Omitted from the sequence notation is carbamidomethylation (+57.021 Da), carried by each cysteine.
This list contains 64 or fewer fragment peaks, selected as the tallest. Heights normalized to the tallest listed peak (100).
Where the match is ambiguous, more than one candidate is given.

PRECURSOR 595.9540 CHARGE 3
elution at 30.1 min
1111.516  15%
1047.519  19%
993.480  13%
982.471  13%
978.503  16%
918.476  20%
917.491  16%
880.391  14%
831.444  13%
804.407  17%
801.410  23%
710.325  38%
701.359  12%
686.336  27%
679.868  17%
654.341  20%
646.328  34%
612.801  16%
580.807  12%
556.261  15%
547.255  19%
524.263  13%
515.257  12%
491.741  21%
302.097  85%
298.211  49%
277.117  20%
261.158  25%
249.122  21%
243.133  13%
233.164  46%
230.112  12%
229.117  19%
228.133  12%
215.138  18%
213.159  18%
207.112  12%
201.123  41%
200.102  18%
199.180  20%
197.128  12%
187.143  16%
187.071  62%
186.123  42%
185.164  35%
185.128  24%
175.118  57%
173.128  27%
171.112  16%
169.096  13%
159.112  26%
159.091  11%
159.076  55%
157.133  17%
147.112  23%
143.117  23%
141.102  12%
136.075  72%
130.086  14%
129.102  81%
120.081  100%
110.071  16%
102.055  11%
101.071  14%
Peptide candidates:
1. DADIFIESGKGPM[Oxidation]YAR - 98%
Formula: C78H120N20O26S
Bond coverage: 8 of 15
Residues whose order the peaks leave open: D1-A2, S8-K10, G11-A15
Ion assignments: {"y1": 175.118, "y6": 710.325, "y9": 982.471, "y9++": 491.741, "y10": 1111.516, "y11++": 612.801, "y12++": 686.336, "b2": 187.071, "b3": 302.097, "y6-CH4SO": 646.328, "y8-CH4SO": 831.444, "y9-CH4SO": 918.476, "y10-CH4SO": 1047.519, "y10-H2O++": 547.255, "y11-CH4SO++": 580.807, "y12-CH4SO++": 654.341, "a2": 159.076, "Imm-E": 102.055, "Imm-F": 120.081, "Imm-Y": 136.075}

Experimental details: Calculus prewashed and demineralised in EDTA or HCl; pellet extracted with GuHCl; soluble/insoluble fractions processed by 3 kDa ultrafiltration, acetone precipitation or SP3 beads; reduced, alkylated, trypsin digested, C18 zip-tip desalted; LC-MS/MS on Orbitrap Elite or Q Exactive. Sample details: organism: Homo sapiens; material: ancient dental calculus; protein fraction: insoluble (GuHCl). The digesting enzyme was trypsin.